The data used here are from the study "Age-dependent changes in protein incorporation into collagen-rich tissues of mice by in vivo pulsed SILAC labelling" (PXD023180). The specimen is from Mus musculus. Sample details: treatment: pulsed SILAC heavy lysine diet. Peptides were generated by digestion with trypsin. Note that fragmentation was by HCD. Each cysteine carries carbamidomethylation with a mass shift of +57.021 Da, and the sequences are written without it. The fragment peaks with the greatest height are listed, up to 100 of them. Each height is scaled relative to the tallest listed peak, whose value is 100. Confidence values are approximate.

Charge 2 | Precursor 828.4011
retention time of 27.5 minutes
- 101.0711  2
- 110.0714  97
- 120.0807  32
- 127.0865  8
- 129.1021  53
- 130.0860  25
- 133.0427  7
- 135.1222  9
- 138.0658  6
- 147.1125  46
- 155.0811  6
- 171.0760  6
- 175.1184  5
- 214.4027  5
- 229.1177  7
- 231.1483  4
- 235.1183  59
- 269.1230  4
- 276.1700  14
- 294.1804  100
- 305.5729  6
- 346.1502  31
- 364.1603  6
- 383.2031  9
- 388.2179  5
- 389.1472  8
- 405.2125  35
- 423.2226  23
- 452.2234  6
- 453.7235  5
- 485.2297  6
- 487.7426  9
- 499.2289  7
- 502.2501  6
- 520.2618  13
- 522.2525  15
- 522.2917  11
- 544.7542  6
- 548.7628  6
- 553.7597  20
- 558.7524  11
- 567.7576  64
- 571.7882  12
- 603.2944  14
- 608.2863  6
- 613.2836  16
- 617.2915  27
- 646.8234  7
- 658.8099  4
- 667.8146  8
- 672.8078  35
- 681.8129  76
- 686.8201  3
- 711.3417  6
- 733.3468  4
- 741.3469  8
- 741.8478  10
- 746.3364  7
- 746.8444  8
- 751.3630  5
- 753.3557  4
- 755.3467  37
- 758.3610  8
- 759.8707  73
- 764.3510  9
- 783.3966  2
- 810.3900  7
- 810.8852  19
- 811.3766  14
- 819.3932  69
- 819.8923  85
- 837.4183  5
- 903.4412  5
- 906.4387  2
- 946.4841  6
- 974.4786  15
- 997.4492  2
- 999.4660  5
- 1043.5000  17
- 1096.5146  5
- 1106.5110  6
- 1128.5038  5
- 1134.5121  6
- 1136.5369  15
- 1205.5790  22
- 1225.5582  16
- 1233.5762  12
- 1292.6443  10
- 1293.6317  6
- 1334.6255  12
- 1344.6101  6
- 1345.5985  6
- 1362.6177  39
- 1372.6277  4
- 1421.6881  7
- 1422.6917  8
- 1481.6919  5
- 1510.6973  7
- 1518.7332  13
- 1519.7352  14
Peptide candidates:
1. HPERPGASAACVEFK, 0.99
Mods: only the fixed ones
Error: -0.6 ppm
Intensity explained: 80%
Cleavages seen: 10 of 14
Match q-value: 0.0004
From protein: Cartilage intermediate layer protein 2 (Cilp2, D3Z7H8)
Location: 986-1000
Observed mass: 1654.788 Da
Residues the ladder does not order: P5-A9
Peak assignments: imm. H 110.0714, imm. F 120.0807, internal PG-CO 127.0865, y_1-H2O 129.1021, y_1-NH3 130.0860, imm. C(cam) 133.0427, y_1 147.1125, internal PG 155.0811, internal VE 229.1177, b_2 235.1183, y_2-H2O 276.1700, y_2 294.1804, b_3-H2O 346.1502, b_3 364.1603, internal PER 383.2031, internal CVE 389.1472, y_3-H2O 405.2125, y_3 423.2226, b_9++ 452.2234, b_10++ 487.7426, b_4-H2O 502.2501, b_4 520.2618, y_4 522.2917, b_11-H2O++ 558.7524, b_11++ 567.7576, b_12-H2O++ 608.2863, b_12++ 617.2915, y_12++ 646.8234, b_13-H2O++ 672.8078, b_13++ 681.8129, y_13++ 711.3417, b_14-H2O++ 746.3364, b_14-H2O++ isotope 746.8444, y_14-NH3++ 751.3630, y_6 753.3557, b_14++ 755.3467, y_14++ 759.8707, p-H2O++ 819.3932, p-NH3++ 819.8923, b_9 903.4412, a_10 946.4841, b_10 974.4786, a_11 1106.5110, b_11 1134.5121, y_11 1136.5369, a_12 1205.5790, b_12 1233.5762, y_12 1292.6443, a_13 1334.6255, b_13-H2O 1344.6101, b_13-NH3 1345.5985, b_13 1362.6177, y_13 1421.6881, y_13 isotope 1422.6917, y_14 1518.7332, y_14 isotope 1519.7352